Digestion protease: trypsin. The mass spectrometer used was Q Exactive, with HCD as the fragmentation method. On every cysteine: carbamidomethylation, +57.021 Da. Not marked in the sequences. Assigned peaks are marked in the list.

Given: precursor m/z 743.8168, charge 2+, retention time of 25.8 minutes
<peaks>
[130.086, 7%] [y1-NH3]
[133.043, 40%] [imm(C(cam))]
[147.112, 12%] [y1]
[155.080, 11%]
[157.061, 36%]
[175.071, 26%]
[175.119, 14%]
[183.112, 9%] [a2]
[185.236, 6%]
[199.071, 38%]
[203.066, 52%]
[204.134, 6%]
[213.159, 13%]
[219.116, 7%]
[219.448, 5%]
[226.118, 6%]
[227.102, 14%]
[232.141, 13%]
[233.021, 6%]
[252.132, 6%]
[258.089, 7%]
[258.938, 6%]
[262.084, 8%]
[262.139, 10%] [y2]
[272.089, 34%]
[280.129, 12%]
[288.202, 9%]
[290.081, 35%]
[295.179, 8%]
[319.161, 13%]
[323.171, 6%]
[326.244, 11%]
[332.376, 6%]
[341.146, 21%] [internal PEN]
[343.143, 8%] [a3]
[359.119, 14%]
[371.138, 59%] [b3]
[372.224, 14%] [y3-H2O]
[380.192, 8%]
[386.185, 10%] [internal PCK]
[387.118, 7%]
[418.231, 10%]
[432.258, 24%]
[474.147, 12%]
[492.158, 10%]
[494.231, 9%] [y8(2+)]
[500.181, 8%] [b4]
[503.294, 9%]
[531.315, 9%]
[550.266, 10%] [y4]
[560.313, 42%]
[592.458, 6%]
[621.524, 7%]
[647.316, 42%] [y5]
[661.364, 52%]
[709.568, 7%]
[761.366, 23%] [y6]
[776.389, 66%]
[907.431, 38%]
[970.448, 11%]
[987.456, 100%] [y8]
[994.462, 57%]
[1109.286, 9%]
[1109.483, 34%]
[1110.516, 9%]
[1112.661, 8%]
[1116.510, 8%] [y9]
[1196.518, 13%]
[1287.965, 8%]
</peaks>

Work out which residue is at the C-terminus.
Lysine, K.

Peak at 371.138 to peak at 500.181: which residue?
That is a gap of 129.043, so it matches glutamate (E) (residue mass 129.043).

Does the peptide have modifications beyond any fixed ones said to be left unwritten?
Yes. To report: cyclisation to pyroglutamate on the N-terminus.

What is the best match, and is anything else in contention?
  [-17.0265]-QVCEPENPCKDK [firm, 99%]

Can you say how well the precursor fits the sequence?
-2.5 ppm, based on a calculated m/z of 743.8187.

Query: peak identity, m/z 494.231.
Ion: y8(2+). m/z: 494.231. Corresponds to the last 8 residues (PENPCKDK), charge 2+.

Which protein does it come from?
Thrombospondin-2 (Thbs2, Q03350), residues 644 to 655.

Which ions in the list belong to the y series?
y1, y2, y4, y5, y6, y8 and y9.